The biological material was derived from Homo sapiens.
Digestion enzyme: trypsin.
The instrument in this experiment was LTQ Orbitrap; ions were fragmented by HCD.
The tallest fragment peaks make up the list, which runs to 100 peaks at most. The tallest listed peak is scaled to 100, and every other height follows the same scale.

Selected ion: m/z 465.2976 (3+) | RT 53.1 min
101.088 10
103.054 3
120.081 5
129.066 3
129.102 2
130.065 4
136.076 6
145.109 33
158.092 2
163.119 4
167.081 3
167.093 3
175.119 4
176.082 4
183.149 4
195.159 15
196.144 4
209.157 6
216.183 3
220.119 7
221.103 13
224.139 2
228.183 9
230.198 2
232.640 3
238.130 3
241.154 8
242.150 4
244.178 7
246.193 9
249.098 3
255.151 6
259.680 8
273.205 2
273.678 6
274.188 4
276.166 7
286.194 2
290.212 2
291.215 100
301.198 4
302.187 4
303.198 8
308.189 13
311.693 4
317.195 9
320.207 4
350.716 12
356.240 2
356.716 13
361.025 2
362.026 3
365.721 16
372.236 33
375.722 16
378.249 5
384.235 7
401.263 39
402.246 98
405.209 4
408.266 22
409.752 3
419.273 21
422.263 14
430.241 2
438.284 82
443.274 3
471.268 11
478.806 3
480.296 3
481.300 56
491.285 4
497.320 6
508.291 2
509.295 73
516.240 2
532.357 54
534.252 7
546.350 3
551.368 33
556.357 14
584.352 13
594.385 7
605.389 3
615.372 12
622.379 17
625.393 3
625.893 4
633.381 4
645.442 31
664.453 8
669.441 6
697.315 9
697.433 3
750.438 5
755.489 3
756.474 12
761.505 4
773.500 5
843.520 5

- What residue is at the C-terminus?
  K (lysine).

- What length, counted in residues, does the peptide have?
  It has 8 residues.

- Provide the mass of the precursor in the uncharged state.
  Mass (neutral) 1392.871 Da, computed as (m/z − 1.00728) × 3.

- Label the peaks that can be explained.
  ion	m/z
y1 +K[+144.1021]	291.215
y2 +F	438.284
y3 +L	551.368
y4 +L	664.453
y5 +P	761.505
b1^2+ +[+144.1021]-K[+144.1021]	209.157
b2 +E	546.350
b2^2+	273.678
b3 +S	633.381
b3^2+	317.195
b4^2+ +P	365.721
b5 +L	843.520
b5^2+	422.263
b6^2+ +L	478.806
y1-H2O	273.205
y1-NH3	274.188
b3-H2O	615.372
b3-H2O^2+	308.189
b4-H2O^2+	356.716
a3	605.389
imm F	120.081
tag ion	145.109

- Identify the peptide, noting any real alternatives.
  [+144.1021]-K[+144.1021]ESPLLFK[+144.1021] (99%)

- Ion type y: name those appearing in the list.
  y1, y2, y3, y4 and y5.